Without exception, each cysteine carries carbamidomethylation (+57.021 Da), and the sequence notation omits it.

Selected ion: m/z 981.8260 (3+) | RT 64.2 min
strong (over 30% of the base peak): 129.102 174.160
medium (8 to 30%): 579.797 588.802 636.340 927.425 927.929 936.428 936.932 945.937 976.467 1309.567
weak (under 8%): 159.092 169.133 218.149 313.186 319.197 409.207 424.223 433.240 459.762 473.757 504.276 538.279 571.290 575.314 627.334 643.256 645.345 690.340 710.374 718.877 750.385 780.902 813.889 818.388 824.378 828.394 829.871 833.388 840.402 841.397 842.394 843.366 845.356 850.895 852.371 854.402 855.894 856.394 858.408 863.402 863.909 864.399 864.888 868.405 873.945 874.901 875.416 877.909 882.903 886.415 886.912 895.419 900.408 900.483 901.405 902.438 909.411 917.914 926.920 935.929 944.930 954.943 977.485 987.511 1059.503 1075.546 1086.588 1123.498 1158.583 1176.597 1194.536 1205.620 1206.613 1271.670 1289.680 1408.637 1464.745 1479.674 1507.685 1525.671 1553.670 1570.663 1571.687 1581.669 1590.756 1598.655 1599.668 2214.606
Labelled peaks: y2 (218.149); y3 (319.197); y4 (433.240); y5 (504.276); y6 (575.314); y7 (690.340); y8 (818.388); y9 (875.416); y10 (976.467); y11 (1123.498); y12 (1194.536); y13 (1309.567); y14 (1408.637); y15 (1507.685); b6 (636.340); b7 (750.385); b8 2+ (424.223); b9 2+ (473.757); b10 (1075.546); b10 2+ (538.279); b11 (1176.597); b11 2+ (588.802); b12 (1289.680); b12 2+ (645.345); b13 2+ (718.877); y1-H2O (129.102); y11-CH4SO (1059.503); b11-H2O (1158.583); b11-H2O 2+ (579.797); b12-H2O (1271.670)
Plausible peptides:
* QVHASINPVETLFVVDAM[Oxidation]TGQDAANTAK	98%
Theoretical neutral mass: 2942.4444 Da
Precursor error: +4.0 ppm
Share of listed intensity explained: 33%
Bonds covered: 21 of 27
Observed mass: 2942.456 Da

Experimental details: The digest was prepared with trypsin. Instrument = Q Exactive HF.